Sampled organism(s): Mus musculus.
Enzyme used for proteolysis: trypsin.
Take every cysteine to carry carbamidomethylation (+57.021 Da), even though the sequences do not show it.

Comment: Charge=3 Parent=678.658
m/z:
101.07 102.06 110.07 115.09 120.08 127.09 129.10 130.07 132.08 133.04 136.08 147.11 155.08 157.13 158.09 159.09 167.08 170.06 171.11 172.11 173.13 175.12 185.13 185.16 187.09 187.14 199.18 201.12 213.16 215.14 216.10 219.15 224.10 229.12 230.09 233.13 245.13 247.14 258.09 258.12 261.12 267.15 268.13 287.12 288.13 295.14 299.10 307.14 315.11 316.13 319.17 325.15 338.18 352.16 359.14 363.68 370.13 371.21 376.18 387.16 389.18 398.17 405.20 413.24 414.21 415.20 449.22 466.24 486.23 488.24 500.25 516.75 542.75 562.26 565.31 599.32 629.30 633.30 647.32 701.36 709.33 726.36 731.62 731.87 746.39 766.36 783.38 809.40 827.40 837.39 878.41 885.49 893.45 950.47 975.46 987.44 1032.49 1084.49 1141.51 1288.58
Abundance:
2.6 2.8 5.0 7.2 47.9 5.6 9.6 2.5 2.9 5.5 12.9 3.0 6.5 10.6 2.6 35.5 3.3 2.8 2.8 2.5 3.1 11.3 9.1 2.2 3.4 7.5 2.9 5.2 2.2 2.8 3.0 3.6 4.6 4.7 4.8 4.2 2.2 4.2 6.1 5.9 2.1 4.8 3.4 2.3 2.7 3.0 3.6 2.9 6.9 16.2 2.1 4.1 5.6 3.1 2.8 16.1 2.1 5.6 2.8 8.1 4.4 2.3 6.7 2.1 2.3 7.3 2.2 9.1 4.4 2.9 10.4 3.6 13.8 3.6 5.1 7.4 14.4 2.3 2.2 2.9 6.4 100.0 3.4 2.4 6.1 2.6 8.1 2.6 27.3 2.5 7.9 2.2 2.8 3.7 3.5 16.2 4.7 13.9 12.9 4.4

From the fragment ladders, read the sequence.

Neutral mass 2032.952 Da (precursor m/z 678.658, 3+).

Starting from water plus a proton (19.018), the y series reads from the C-terminus:
y1 175.12: +156.10 = R
y2 338.18: +163.06 = Y
y3 466.24: +128.06 = Q
y4 629.30: +163.06 = Y
y5 726.36: +97.06 = P
y6 827.40: +101.04 = T
y7 987.44: +160.04 = C(+57.02)
y8 1084.49: +97.05 = P
y9 1141.51: +57.02 = G
y10 1288.58: +147.07 = F
Last y ion to MH+: 745.38 = an unresolved gap

Starting from a proton (1.007), the b series reads from the N-terminus:
b2 185.13: +184.12 = a gap consistent with A + L/I
b3 371.21: +186.08 = W
b4 500.25: +129.04 = E
b5 599.32: +99.07 = V
b6 746.39: +147.07 = F
b7 893.45: +147.06 = F
b8 950.47: +57.02 = G

Partial sequence: [gap 184.12]WEVFFGPCTPYQYR.

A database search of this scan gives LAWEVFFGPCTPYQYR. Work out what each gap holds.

184.12 Da is LA, whose residues add up to 184.121.
The peptide's calculated mass is 2032.951 Da.

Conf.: 99%
Ions assigned: [(101.07, "imm(Q)"), (102.06, "imm(E)"), (120.08, "imm(F)"), (127.09, "int(GP-CO)"), (133.04, "imm(C(cam))"), (136.08, "imm(Y)"), (155.08, "int(GP)"), (157.13, "a2"), (158.09, "y1-NH3"), (159.09, "imm(W)"), (175.12, "y1"), (185.13, "b2"), (201.12, "int(EV-CO)"), (219.15, "int(VF-CO)"), (229.12, "int(EV)"), (230.09, "int(PC-CO)"), (233.13, "int(PY-CO)"), (247.14, "int(VF)"), (258.09, "int(PC)"), (258.12, "int(AW)"), (261.12, "int(PY)"), (267.15, "int(FF-CO)"), (288.13, "int(WE-CO)"), (295.14, "int(FF)"), (315.11, "int(GPC)"), (316.13, "int(WE)"), (338.18, "y2"), (352.16, "int(FFG)"), (359.14, "int(PCT)"), (363.68, "y5^2"), (371.21, "b3"), (376.18, "int(EVF)"), (387.16, "int(AWE)"), (389.18, "int(PYQ)"), (405.20, "y6-H2O^2"), (414.21, "y6^2"), (415.20, "int(WEV)"), (449.22, "y3-NH3"), (466.24, "y3"), (486.23, "int(AWEV)"), (500.25, "b4"), (542.75, "y8^2"), (599.32, "b5"), (629.30, "y4"), (709.33, "y5-NH3"), (726.36, "y5"), (746.39, "b6"), (809.40, "y6-H2O"), (827.40, "y6"), (893.45, "b7"), (950.47, "b8"), (987.44, "y7"), (1084.49, "y8"), (1141.51, "y9"), (1288.58, "y10")]